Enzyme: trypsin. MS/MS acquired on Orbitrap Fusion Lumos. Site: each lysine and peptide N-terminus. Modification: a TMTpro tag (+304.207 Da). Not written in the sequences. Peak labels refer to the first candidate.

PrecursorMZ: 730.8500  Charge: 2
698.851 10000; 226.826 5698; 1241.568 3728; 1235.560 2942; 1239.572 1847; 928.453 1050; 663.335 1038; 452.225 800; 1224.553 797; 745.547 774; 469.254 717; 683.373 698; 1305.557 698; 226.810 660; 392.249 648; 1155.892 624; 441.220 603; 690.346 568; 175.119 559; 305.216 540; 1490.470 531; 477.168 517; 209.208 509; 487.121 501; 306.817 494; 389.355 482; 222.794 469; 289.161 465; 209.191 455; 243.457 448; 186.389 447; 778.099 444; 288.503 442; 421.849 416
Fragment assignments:
- 175.119: y1
- 289.161: y2
- 392.249: b1
- 683.373: b3
- 928.453: b5
- 469.254: y4-CH4SO
- 698.851: precursor-CH4SO^2
- 305.216: cleaved tag
Best candidate: SYQMNPM[Oxidation]NR - 0.85 / SYQM[Oxidation]NPMNR - 0.05
Too few site-determining ions to place the modification firmly.
Formula: C54[13C]7H98N16[15N]2O19S2
Calculated monoisotopic mass: 1459.6873 Da
Error: -1.2 ppm
Intensity explained: 35%
Backbone bonds with an ion: 5 of 8
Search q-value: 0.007
Measured neutral mass: 1459.685 Da
Residues whose order the peaks leave open: Y2-Q3, M4-N5, P6-M7